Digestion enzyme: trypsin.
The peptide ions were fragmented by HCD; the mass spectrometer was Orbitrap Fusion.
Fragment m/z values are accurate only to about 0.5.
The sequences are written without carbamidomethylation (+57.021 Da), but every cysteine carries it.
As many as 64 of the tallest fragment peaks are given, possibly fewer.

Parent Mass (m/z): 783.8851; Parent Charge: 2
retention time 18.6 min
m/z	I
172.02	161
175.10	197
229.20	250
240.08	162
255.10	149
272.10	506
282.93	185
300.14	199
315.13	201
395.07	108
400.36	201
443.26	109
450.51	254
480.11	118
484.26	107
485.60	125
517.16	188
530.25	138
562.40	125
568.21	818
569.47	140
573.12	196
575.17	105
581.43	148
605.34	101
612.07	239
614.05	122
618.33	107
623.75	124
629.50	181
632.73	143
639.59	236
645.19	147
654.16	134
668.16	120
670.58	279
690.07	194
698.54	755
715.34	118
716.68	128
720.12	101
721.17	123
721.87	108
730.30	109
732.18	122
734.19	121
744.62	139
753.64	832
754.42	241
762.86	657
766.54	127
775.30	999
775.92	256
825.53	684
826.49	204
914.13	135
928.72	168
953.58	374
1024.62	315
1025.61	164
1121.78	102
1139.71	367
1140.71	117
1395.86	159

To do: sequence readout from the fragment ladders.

Precursor record: m/z 783.8851 | charge 2+ | neutral mass 1565.756 Da.

y series | from C-terminus | start H2O + H+ (19.018):
y1 175.10: +156.08 = R
y3 400.36: +225.26 = a mass that would fit K/Q + P
y5 568.21: +167.85 = a mass that would fit A + P
y6 639.59: +71.38 = A
y ion 825.53: +185.94 = a mass that would fit W, or A + D, or E + G, or S + V
y ion 953.58: +128.05 = K/Q
y ion 1024.62: +71.04 = A
y ion 1139.71: +115.09 = D
y ion 1395.86: +256.15 = a mass that would fit K/Q + K/Q
Final y -> MH+: 170.90 = a mass that would fit G + N

b series, reading in from the N-terminus, initial value a proton (1.007):
b ion 172.02: +171.01 = a mass that would fit G + N
b ion 229.20: +57.18 = G
b ion 300.14: +70.94 = A

Across the two ladders, b 300.14 to the complement of y 1139.71: 127.92 = K/Q

Reading, N- to C-terminus: [gap 171.01]GA(K/Q)DA(K/Q)[gap 185.94]A[gap 167.85][gap 225.26]R (unresolved stretches are given as masses).

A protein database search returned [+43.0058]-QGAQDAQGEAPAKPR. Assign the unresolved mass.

Gap 171.01 -> [+43.0058]-Q (171.064)
Gap 185.94 -> GE (186.064)
Gap 167.85 -> PA (168.090)
Gap 225.26 -> KP (225.148)
Calculated mass 1565.755 Da; observed 1565.756 Da.

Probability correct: 0.90
Peak labels: 175.10 y1 +R; 400.36 y3 +KP; 568.21 y5 +PA; 639.59 y6 +A; 825.53 y8 +GE; 953.58 y9 +Q; 1024.62 y10 +A; 1139.71 y11 +D; 1395.86 y14 +GAQ; 698.54 y14++; 172.02 b1 +[+43.0058]-Q; 229.20 b2 +G; 300.14 b3 +A; 272.10 y2 or a3; 775.30 p-H2O++; 826.49 y8 iso1; 1025.61 y10 iso1; 1140.71 y11 iso1